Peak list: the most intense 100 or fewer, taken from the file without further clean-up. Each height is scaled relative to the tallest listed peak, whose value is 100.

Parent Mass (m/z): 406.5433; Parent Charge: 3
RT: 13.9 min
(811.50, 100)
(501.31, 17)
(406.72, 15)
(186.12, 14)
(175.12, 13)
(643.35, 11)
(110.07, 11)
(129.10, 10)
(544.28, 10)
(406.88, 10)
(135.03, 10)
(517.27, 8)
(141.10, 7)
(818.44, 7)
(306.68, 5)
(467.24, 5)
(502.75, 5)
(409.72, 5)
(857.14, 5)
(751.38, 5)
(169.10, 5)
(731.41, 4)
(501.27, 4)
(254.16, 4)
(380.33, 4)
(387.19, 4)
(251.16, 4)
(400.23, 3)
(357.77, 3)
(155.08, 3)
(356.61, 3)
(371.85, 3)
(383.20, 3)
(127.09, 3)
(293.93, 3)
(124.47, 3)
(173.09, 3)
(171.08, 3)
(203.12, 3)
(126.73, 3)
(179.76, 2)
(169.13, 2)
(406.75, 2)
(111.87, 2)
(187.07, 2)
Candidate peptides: {"NVADSTEPTKR": "99%"}
Backbone bonds with an ion: 6 of 10 | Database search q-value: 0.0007 | Protein match: UDP-N-acetylglucosamine--peptide N-acetylglucosaminyltransferase 110 kDa subunit (OGT, O15294) | Residues: 7-17 | Organism: Homo sapiens | Neutral mass: 1216.608 Da | Order not shown by the fragments: N1-V2, T6-E7, P8-K10
Interpreted peaks: 175.12 -> y1, 186.12 -> a2, 251.16 -> y4 2+, 409.72 -> y7 2+, 467.24 -> y8 2+, 501.31 -> y4, 502.75 -> y9 2+, 731.41 -> y6, 818.44 -> y7

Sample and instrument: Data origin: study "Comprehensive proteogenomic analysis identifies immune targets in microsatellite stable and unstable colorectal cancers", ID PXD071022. Biological source: Homo sapiens. The sample: material: primary tumor tissue (colon); clinical group: colorectal adenocarcinoma; extract: HLA class I peptides (W6/32 immunoprecipitation). The peptides went into the measurement without being digested by a protease. MS instrument: Orbitrap Ascend.